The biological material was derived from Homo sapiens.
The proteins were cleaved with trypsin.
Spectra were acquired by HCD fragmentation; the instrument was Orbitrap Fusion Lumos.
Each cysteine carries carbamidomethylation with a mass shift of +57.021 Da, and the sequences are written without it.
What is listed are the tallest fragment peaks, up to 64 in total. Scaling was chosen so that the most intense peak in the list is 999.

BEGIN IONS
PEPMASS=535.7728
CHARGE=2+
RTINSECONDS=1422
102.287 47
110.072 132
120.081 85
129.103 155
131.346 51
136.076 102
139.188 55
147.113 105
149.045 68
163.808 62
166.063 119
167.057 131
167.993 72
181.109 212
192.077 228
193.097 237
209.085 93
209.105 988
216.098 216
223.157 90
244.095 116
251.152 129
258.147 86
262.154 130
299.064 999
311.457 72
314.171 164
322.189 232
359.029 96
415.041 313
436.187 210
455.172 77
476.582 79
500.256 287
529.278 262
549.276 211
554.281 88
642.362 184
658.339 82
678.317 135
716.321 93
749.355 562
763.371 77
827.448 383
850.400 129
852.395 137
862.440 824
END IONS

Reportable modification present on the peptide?
Yes, the peptide has deamidation on Q5.

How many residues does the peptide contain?
It has 9 residues.

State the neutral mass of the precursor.
From (m/z − 1.00728) × 2 we get 1069.531 Da.

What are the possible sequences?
{"AHIAQ(+0.98)LCEK": "99%"}

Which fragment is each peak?
| m/z | ion |
|---|---|
| 147.11 | y1+ |
| 436.19 | y3+ |
| 549.28 | y4+ |
| 678.32 | y5+ |
| 749.36 | y6+ |
| 862.44 | y7+ |
| 500.26 | y8++ |
| 209.11 | b2+ |
| 322.19 | b3+ |
| 129.10 | y1-H2O+ |
| 258.15 | y2-H2O+ |
| 181.11 | a2+ |
| 223.16 | int. HI-CO |
| 251.15 | int. HI |
| 314.17 | int. IAQ(+0.98) |
| 110.07 | H immonium |

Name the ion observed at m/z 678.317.
mz=678.317; ion=y5+; description=the last 5 residues (QLCEK), charge 1+

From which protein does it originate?
Clathrin heavy chain 2 (CLTCL1, P53675), residues 611 to 619 (other genes whose proteins hold it: 1).